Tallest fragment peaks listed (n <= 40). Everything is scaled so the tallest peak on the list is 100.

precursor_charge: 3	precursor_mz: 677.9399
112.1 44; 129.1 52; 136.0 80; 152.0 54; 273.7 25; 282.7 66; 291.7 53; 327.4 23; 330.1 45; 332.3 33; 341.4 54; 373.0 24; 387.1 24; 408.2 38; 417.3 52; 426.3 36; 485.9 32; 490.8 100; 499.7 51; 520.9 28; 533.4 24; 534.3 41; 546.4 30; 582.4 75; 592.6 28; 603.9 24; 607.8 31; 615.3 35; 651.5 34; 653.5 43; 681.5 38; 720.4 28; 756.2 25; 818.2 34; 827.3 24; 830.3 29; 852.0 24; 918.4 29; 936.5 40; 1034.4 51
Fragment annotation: 136.0 (b3²⁺); 582.4 (y10²⁺ or b6); 341.4 (b7²⁺); 291.7 (b6²⁺); 129.1 (a1); 499.7 (b10²⁺); 1034.4 (y9); 330.1 (y3); 681.5 (b7); 408.2 (b4); 651.5 (b13²⁺); 818.2 (y7); 607.8 (b12²⁺); 546.4 (y5-H3PO4); 720.4 (y7-H3PO4 or y14-H3PO4²⁺); 273.7 (y5-H3PO4²⁺); 852.0 (b16²⁺); 533.4 (y10-H3PO4²⁺)
Proposed peptide: RGGHSSVSTESESSS[+79.9663]FHSS (60%); else RGGHSSVSTESESS[+79.9663]SFHSS (20%); else RGGHSSVSTESES[+79.9663]SSFHSS (15%)
Protein's organism: Homo sapiens

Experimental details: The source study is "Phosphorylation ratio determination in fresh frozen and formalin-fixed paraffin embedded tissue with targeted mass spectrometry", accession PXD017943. The sample under study is from Homo sapiens. Conditions of this sample: material: formalin-fixed paraffin-embedded brain tissue; clinical group: glioblastoma multiforme. Acquired on Orbitrap Fusion Lumos. The fragment scans are low resolution (about ±0.5 m/z).